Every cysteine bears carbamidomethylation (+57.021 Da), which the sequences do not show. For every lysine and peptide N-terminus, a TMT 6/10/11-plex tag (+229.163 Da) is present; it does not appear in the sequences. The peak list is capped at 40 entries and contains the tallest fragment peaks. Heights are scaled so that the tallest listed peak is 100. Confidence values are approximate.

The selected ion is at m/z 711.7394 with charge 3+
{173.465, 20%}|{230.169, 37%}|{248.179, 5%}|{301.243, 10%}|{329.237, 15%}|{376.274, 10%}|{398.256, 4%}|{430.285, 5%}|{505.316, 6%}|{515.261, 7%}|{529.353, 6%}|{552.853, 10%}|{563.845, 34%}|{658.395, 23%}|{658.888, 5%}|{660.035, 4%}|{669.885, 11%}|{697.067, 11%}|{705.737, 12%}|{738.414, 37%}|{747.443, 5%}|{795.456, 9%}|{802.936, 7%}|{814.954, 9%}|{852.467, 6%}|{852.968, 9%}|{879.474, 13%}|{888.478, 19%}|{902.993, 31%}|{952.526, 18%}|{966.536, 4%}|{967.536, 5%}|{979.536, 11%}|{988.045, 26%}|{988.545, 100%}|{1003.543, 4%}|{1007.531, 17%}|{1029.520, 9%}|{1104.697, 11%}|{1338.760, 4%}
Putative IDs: {"VTVEHPDKLEEK + a sodium ion in place of a proton (+21.982 Da) (site open)": "90%"}
Observed mass: 2132.196 Da
Assignments:
m/z 230.169: whole tag
m/z 301.243: a1
m/z 329.237: b1
m/z 376.274: y1
m/z 430.285: b2
m/z 505.316: y2
m/z 515.261: b7^2
m/z 529.353: b3
m/z 552.853: y5^2
m/z 658.395: b4
m/z 669.885: y7^2
m/z 705.737: precursor-18^3
m/z 738.414: y8^2
m/z 747.443: y4
m/z 795.456: b5
m/z 802.936: y9^2
m/z 814.954: b10^2
m/z 852.467: y10^2
m/z 852.968: y10^2 13C
m/z 879.474: b11^2
m/z 902.993: y11^2
m/z 1029.520: b7
m/z 1104.697: y5
m/z 1338.760: y7

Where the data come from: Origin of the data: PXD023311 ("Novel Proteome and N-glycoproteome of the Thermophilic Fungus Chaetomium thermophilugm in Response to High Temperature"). The sample under study is from Thermochaetoides thermophila. Conditions of this sample: strain: CGMCC 3.17990; material: mycelium; medium: CCM medium; time: 3 days growth; temperature: 30, 50 and 55 °C mixed in one TMT set; fraction: 10. Proteins were subjected to digestion with trypsin. The fragmentation method was HCD, and the measurements were made on Q Exactive Plus.